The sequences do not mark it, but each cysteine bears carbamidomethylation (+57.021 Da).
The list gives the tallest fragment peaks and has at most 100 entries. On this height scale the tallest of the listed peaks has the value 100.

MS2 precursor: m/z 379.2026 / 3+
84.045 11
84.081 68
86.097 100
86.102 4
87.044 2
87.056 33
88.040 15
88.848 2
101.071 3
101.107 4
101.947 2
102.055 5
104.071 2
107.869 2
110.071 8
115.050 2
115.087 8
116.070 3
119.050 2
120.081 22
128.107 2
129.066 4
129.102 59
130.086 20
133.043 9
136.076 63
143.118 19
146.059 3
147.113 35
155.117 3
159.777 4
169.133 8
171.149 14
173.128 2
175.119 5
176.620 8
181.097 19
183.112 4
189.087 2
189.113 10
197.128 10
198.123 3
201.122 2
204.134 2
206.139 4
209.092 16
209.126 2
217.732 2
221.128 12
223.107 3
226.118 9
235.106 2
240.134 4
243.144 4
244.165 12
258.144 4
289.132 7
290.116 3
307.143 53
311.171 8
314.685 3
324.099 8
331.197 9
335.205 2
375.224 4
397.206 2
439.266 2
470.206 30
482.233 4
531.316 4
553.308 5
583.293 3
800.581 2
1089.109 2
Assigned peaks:
* 147.113 = y1
* 307.143 = y2
* 470.206 = y3
* 583.293 = y4
* 243.144 = b2
* 439.266 = b4
* 553.308 = b5
* 129.102 = y1-H2O
* 130.086 = y1-NH3
* 289.132 = y2-H2O
* 290.116 = y2-NH3
* 226.118 = b2-NH3
* 87.056 = a1
* 169.133 = PV-CO internal
* 197.128 = PV internal
* 311.171 = PVN internal
* 324.099 = YC internal
* 84.081 = immonium K-NH3
* 86.097 = immonium L/I
* 101.107 = immonium K
* 133.043 = immonium C(cam)
* 136.076 = immonium Y
What it could be:
1. NKPVNLYCK (almost certain, 99%)
Molecular formula: C50H82N14O14S
Error: +0.4 ppm
Matched intensity: 65%
Backbone bonds with an ion: 6 of 8
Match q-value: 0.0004
Protein: Netrin receptor UNC5C (UNC5C, O95185)
Protein positions: 76-84
Stretches of unproven order: N1-K2, P3-V4

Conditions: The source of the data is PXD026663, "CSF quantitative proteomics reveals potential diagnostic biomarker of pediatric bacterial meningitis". Derived from Homo sapiens. Experimental condition: material: cerebrospinal fluid. The proteins underwent trypsin digestion. For these measurements the instrument was Q Exactive. Fragment m/z values are singly charged equivalents where a charge could be assigned, and as recorded otherwise.